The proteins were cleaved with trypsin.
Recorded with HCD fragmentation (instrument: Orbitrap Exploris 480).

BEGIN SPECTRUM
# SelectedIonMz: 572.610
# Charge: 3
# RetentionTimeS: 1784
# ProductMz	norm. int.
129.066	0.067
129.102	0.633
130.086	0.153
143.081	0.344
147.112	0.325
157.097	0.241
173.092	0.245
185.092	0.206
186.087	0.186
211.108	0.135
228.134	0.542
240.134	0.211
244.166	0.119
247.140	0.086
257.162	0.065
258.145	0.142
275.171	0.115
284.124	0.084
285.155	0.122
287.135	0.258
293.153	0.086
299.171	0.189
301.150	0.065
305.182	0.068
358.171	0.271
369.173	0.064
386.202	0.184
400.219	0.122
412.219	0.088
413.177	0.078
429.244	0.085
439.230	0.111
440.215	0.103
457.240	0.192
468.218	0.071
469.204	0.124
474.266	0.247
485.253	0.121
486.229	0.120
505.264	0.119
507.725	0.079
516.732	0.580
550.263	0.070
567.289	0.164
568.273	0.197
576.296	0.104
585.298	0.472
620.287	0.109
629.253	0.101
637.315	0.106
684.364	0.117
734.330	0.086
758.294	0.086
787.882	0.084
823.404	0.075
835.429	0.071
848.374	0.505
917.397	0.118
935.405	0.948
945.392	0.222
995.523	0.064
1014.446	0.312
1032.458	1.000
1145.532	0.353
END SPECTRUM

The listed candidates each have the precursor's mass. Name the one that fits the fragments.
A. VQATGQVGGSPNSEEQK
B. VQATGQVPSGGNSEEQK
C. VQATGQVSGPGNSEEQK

B; VQATGQVPSGGNSEEQK. b and y ions matched in the spectrum: 12 for A, 14 for B and 12 for C.

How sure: near certain
Explained peaks: 129.102 is y1-H2O | 130.086 is y1-NH3 | 147.112 is y1 | 157.097 is internal-PS-CO | 173.092 is internal-AT | 185.092 is internal-PS | 186.087 is internal-GQ | 211.108 is b2-NH3 | 228.134 is b2 | 257.162 is y2-H2O | 258.145 is y2-NH3 | 275.171 is y2 | 285.155 is internal-GQV | 287.135 is internal-TGQ | 299.171 is b3 | 301.150 is internal-QAT | 358.171 is internal-QATG | 386.202 is y3-H2O | 400.219 is b4 | 412.219 is internal-QVPS | 413.177 is internal-PSGGN | 429.244 is a5 | 439.230 is b5-H2O | 440.215 is b5-NH3 | 457.240 is b5 | 507.725 is y10-H2O^2 | 516.732 is y10^2 | 567.289 is b6-H2O | 568.273 is b6-NH3 | 585.298 is b6 | 620.287 is y5 | 684.364 is b7 | 734.330 is y6 | 848.374 is y8 | 917.397 is y9-H2O | 935.405 is y9 | 1014.446 is y10-H2O | 1032.458 is y10